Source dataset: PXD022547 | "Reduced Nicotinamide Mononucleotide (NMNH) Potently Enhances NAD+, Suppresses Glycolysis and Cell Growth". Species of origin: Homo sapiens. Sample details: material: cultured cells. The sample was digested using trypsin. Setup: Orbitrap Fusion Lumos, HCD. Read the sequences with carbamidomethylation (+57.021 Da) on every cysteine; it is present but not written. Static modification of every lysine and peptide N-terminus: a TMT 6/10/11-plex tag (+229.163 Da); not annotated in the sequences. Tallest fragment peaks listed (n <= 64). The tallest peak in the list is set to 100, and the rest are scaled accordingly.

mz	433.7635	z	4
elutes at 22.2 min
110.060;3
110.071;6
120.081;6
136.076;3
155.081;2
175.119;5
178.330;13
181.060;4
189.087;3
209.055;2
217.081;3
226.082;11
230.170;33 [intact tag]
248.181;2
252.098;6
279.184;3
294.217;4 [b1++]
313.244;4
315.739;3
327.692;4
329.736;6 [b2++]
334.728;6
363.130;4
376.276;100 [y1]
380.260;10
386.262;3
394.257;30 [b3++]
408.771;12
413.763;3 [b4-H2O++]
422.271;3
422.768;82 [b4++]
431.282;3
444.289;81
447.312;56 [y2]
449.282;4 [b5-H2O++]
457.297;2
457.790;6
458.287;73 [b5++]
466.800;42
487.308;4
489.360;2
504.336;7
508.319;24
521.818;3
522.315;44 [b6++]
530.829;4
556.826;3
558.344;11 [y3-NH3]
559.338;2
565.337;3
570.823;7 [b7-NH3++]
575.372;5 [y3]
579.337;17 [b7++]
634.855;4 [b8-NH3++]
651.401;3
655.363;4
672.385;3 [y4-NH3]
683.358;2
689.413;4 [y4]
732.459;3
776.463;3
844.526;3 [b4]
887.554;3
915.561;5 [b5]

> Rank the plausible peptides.
1. KAEGAQNQAK (99%)

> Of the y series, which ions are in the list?
y1, y2, y3 and y4.

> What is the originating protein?
Ribosome-binding protein 1 (RRBP1, Q9P2E9), residues 291 to 300.